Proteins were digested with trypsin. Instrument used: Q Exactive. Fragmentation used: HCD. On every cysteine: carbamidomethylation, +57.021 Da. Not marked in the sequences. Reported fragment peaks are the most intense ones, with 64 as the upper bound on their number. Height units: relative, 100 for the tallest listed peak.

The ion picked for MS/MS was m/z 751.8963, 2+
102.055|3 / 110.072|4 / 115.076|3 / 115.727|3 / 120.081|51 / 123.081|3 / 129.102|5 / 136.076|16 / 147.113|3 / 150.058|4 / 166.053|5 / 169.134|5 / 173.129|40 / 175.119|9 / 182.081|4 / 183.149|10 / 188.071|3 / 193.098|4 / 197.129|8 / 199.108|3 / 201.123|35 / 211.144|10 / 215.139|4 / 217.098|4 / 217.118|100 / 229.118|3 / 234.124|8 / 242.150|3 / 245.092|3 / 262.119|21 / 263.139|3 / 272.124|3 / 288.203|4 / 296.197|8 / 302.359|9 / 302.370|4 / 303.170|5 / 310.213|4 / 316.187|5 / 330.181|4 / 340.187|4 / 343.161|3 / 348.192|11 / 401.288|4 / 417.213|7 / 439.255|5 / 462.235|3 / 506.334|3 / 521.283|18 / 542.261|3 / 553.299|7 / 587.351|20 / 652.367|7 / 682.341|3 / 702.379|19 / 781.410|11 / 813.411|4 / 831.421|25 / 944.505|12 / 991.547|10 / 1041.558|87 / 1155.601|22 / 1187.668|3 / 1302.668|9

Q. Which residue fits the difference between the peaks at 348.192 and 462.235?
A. The separation is 114.043, consistent with asparagine (N) at residue mass 114.043.

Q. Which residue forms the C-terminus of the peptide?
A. The residue is arginine (R).

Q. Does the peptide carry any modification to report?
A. No, there is none to report.

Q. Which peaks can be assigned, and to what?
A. y1 at 175.12; y2 at 288.20; y3 at 401.29; y5 at 587.35; y6 at 702.38; y7 at 831.42; y8 at 944.51; y9 at 1041.56; y9^2 at 521.28; y10 at 1155.60; y11 at 1302.67; b2 at 201.12; b3 at 348.19; b4 at 462.24; y7-H2O at 813.41; b3-H2O at 330.18; b5-NH3 at 542.26; a2 at 173.13; internal PL-CO at 183.15; internal PL at 211.14; internal FN-CO at 234.12; internal FN at 262.12; internal PLE at 340.19; imm(E) at 102.06; imm(F) at 120.08

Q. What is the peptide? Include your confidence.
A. SLFNPLEDGELLR (confidence 99%)